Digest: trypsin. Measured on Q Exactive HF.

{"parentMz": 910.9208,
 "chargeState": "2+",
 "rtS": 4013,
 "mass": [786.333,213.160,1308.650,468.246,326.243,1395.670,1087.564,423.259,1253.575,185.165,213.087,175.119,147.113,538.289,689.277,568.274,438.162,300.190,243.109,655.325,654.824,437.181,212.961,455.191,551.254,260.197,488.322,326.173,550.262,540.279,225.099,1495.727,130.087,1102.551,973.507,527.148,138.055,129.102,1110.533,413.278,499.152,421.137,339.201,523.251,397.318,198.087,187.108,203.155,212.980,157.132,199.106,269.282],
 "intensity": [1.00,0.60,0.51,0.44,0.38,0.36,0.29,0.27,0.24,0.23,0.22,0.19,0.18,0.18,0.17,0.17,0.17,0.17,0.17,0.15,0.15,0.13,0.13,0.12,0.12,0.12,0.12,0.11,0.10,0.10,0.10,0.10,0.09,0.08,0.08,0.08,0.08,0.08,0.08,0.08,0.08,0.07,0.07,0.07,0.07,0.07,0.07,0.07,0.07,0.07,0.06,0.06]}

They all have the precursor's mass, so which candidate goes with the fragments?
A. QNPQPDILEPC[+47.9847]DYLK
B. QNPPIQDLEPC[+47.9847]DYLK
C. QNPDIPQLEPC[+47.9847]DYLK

Which one? C, QNPDIPQLEPC[+47.9847]DYLK.

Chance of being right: 0.90
Annotation:
y1-H2O	129.102
y1-NH3	130.087
y1	147.113
b2-H2O	225.099
b2	243.109
y2	260.197
int PDI	326.173
int IPQ	339.201
y3	423.259
b4-H2O	437.181
b4-NH3	438.162
b4	455.191
int PQLE	468.246
int PC[+47.9847]DY	527.148
y4	538.289
a5	540.279
b5-H2O	550.262
b5-NH3	551.254
b5	568.274
y5	689.277
y6	786.333
y10	1253.575